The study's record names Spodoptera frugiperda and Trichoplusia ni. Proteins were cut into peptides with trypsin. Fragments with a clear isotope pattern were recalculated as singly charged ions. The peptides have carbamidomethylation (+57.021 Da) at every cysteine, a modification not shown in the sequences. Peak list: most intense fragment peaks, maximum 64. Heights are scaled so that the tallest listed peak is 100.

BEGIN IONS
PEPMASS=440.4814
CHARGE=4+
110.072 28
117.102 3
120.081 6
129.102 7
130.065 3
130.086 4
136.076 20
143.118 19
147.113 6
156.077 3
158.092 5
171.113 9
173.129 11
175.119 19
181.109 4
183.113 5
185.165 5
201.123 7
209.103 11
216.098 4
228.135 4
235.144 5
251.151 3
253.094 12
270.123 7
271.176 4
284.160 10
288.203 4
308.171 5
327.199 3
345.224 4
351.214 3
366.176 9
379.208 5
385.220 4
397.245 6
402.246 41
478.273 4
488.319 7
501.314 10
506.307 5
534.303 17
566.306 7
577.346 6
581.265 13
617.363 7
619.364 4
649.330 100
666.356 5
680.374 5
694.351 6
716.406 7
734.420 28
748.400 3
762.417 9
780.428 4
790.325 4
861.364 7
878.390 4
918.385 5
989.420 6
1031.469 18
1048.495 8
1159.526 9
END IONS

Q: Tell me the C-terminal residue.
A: Arginine, symbol R.

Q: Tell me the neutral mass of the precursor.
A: The neutral mass is 1757.896 Da, from (m/z − 1.00728) × 4.

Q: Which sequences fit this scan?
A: AVAHVWDHDQVVGGLR, probability 99%

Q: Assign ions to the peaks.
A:
y1	175.119
y2	288.203
y3	345.224
y4	402.246
y5	501.314
b2	171.113
b4	379.208
b5	478.273
b9	1031.469
b10	1159.526
y1-NH3	158.092
y2-NH3	271.176
y4-NH3	385.220
a2	143.118
a4	351.214
int. GGL	228.135
int. VAH	308.171
H immonium	110.072

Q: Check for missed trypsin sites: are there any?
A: Zero missed sites.

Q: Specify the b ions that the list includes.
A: b2, b4, b5, b9 and b10.

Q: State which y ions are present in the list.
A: y1, y2, y3, y4 and y5.